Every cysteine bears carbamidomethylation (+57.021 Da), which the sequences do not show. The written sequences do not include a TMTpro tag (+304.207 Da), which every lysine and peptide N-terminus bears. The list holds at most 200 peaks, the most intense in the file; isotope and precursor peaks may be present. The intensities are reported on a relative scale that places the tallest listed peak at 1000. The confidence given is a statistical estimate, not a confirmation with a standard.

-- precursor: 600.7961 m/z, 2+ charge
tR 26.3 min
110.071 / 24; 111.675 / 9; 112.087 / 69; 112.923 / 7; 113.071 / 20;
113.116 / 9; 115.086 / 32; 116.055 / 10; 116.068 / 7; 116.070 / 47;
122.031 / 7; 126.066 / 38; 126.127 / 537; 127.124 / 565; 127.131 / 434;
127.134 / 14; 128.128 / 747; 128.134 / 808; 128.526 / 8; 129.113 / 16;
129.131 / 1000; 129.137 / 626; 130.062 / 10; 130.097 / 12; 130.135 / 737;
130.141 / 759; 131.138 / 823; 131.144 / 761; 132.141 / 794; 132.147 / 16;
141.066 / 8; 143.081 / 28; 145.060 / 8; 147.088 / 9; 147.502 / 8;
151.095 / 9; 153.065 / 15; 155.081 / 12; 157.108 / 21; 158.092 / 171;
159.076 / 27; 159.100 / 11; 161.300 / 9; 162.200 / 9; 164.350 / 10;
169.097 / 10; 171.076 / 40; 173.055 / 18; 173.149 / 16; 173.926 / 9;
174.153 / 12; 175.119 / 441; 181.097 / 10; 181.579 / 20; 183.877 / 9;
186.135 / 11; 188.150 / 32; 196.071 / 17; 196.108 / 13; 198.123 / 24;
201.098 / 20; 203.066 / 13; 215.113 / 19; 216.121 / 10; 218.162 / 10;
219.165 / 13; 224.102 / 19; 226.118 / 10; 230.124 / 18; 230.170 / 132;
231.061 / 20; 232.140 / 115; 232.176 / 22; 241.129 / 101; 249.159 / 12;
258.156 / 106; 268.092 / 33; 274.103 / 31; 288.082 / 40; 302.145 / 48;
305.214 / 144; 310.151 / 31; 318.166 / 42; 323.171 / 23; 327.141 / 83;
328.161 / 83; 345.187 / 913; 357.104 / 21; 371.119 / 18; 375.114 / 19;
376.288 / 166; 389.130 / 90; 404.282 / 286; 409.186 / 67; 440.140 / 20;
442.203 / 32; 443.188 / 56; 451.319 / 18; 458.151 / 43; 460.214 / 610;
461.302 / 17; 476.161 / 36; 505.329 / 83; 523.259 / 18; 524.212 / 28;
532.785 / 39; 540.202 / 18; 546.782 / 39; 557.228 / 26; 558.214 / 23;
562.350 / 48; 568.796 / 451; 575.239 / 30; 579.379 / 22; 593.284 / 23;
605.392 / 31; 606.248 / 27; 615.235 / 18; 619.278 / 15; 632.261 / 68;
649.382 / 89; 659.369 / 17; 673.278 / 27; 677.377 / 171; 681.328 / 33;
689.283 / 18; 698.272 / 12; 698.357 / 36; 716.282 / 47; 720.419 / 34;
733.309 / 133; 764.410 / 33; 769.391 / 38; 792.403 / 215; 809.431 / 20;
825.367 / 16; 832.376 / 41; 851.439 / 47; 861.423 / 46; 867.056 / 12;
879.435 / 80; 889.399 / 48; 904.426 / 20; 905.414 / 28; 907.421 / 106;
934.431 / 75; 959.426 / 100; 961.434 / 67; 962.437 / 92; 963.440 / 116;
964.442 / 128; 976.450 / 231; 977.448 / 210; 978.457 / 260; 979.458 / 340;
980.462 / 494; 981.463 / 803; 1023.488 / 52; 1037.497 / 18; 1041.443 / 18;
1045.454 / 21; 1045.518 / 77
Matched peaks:
tag reporter	129.131
y3-CH4SO	345.187
tag reporter	131.138
tag reporter	128.134
tag reporter	132.141
tag reporter	131.144
tag reporter	130.141
tag reporter	128.128
tag reporter	130.135
tag reporter	129.137
y4-CH4SO	460.214
tag reporter	127.124
tag reporter	126.127
parent-CH4SO^2	568.796
y1	175.119
tag reporter	127.131
b1	404.282
b5	792.403
y1-NH3	158.092
b4	677.377
a1	376.288
cleaved tag	305.214
y7-CH4SO	733.309
y2-CH4SO	258.156
a4	649.382
b2	505.329
b6	879.435
imm(R-NH3)	112.087
y6-CH4SO	632.261
y3	409.186
b3	562.350
a6	851.439
b6-H2O	861.423
a5	764.410
y5-CH4SO	575.239
y4	524.212
y1-H2O	157.108
b4-H2O	659.369
tag reporter	132.147
imm(R)	129.113
tag reporter	127.134
Likeliest peptide: VTGDDSM[Oxidation]R
P(correct): 99%
Could also be: n/a
Mods: oxidation on M7 | Chemical formula: C41[13C]7H82N12[15N]2O19S | Share of listed intensity explained: 69% | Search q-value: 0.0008 | Measured neutral mass: 1199.578 Da | Residues whose order the peaks leave open: none

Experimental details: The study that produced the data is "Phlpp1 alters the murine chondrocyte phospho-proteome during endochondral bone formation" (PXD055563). Material from Mus musculus was analysed. Sample conditions: material: chondrocytes; extract: total protein (unenriched); fraction: 02. Protease: trypsin. Acquired on Orbitrap Fusion Lumos.